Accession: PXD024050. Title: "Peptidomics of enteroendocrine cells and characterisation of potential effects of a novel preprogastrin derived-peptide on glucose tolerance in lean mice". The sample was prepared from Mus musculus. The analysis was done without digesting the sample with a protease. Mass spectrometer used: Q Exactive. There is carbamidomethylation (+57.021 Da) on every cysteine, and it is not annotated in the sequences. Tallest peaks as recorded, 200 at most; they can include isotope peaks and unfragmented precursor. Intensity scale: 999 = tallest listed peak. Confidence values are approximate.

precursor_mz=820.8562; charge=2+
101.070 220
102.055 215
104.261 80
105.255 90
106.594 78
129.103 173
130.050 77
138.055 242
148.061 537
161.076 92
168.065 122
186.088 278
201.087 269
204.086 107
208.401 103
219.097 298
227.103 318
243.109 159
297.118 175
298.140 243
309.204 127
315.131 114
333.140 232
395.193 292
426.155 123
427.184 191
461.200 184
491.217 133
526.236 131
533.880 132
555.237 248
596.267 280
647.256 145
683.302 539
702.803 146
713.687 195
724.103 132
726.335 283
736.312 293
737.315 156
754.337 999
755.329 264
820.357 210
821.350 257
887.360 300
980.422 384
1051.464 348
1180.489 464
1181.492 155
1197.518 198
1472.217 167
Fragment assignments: 148.061 y1, 219.097 y2, 333.140 y4, 461.200 y5, 395.193 b4, 596.267 b6, 683.302 b7, 754.337 b8, 980.422 b10, 1051.464 b11, 130.050 y1-H2O, 201.087 y2-H2O, 315.131 y4-H2O, 186.088 internal QG, 227.103 internal PE, 243.109 internal QGG, 298.140 internal PAE, 427.184 internal PEAE, 555.237 internal PEAEQ, 101.070 Imm-Q, 102.055 Imm-E
Peptide matches:
- PPAENSSAPEAEQGGAE	almost certain
Modifications: none
Formula: C66H101N19O30
Error: +1.0 ppm
Bond coverage: 10 of 16
Protein: Y-box-binding protein 1 (Ybx1, P62960)
Residues: 306-322
Taxon: Mus musculus
Neutral mass: 1639.698 Da